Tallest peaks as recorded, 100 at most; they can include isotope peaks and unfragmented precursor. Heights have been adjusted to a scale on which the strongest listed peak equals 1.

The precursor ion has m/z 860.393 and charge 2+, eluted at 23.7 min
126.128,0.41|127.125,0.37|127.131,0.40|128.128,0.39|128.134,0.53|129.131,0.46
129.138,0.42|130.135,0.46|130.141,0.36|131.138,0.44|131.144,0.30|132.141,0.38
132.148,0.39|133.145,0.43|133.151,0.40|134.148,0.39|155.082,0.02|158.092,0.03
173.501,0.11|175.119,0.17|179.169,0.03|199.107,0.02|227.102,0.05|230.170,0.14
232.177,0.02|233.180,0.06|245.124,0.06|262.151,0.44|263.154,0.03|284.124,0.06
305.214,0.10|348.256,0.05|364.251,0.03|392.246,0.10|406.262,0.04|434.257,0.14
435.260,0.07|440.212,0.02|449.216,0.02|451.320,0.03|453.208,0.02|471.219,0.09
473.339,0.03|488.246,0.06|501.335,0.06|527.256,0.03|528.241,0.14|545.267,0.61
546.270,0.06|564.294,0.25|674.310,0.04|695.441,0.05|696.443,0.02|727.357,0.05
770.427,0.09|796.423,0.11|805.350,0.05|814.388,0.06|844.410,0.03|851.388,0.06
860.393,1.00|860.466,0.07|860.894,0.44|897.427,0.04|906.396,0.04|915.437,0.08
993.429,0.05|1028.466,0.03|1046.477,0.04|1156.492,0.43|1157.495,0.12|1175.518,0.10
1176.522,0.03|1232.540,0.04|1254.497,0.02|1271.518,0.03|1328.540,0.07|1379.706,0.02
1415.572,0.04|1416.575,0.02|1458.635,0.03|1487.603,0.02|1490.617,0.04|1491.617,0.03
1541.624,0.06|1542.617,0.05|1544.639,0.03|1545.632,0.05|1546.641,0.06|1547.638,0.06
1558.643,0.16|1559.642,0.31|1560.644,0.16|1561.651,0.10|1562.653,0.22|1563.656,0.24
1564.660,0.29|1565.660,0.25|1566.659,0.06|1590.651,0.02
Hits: {"(+304.21)-SGDYSTMEGPESR": "very strong"}
Explained intensity: 77%
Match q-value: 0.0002
From protein: Rho GTPase-activating protein 39 (Arhgap39, A6HSD4)
Species: Rattus norvegicus
Neutral mass: 1718.771 Da
Identified fragments:
reporter: 126.128
reporter: 127.125
reporter: 127.131
reporter: 128.128
reporter: 128.134
reporter: 129.131
reporter: 129.138
reporter: 130.135
reporter: 130.141
reporter: 131.138
reporter: 131.144
reporter: 132.141
reporter: 132.148
reporter: 133.145
reporter: 133.151
reporter: 134.148
internal GP: 155.082
y1-NH3: 158.092
y1: 175.119
internal PE-CO: 199.107
internal PE: 227.102
y2-NH3: 245.124
y2: 262.151
y2+i: 263.154
internal EGP: 284.124
intact tag: 305.214
a1: 364.251
b1: 392.246
y4-NH3: 471.219
y4: 488.246
y5-H2O: 527.256
y5-NH3: 528.241
y5: 545.267
y5+i: 546.270
b3: 564.294
y6: 674.310
b4: 727.357
y7: 805.350
b5: 814.388
precursor-H2O²⁺: 851.388
precursor²⁺: 860.393
precursor²⁺+i: 860.894
b6-H2O: 897.427
y8: 906.396
b6: 915.437
y9: 993.429
b7-H2O: 1028.466
b7: 1046.477
y10: 1156.492
y10+i: 1157.495
b8: 1175.518
b8+i: 1176.522
b9: 1232.540
y11-NH3: 1254.497
y11: 1271.518
y12: 1328.540
b11: 1458.635

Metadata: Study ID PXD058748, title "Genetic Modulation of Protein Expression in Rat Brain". Sampled organism(s): Rattus norvegicus. Sample conditions: material: whole brain. Peptides were produced with trypsin as the protease. Recorded with HCD fragmentation (instrument: Orbitrap Fusion).